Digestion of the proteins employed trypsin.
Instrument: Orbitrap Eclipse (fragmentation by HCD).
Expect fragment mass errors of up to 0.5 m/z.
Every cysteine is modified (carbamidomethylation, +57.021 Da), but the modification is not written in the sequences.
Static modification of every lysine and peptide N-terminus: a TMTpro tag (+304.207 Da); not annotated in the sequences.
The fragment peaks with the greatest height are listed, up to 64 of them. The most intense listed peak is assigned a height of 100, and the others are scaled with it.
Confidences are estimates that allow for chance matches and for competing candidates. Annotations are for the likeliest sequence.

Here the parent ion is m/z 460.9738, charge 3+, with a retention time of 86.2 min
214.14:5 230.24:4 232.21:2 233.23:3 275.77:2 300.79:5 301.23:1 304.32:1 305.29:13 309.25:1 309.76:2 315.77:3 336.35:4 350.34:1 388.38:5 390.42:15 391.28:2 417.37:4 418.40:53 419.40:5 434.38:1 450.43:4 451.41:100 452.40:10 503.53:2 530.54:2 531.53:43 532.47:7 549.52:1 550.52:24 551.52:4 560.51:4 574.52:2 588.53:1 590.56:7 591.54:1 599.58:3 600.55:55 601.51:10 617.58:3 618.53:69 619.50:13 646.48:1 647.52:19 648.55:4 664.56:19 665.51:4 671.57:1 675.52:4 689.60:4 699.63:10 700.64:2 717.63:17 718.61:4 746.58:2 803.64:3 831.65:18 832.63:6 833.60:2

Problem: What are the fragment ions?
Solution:
- 451.41: y1
- 618.53: b3
- 600.55: b3-H2O
- 418.40: b1
- 531.53: b2
- 550.52: y2
- 664.56: y3
- 647.52: y3-NH3
- 831.65: b5
- 717.63: b4
- 390.42: a1
- 619.50: b3 M+1
- 452.40: y1 M+1
- 601.51: b3-H2O M+1
- 699.63: b4-H2O
- 590.56: a3
- 419.40: b1 M+1
- 718.61: b4 M+1
- 551.52: y2 M+1
- 665.51: y3 M+1
- 648.55: y3-NH3 M+1
- 746.58: y4-NH3
- 503.53: a2
- 700.64: b4-H2O M+1

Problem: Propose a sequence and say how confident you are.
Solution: ILSVNVK
Estimated probability: 99%

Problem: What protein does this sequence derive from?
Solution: Dehydrogenase/reductase SDR family member 2, mitochondrial (DHRS2, Q13268), residues 141 to 147 (not unique: other genes encoding it, 1).

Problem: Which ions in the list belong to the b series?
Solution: b1, b2, b3, b4 and b5.

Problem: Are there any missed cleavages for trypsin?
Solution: Count: 0.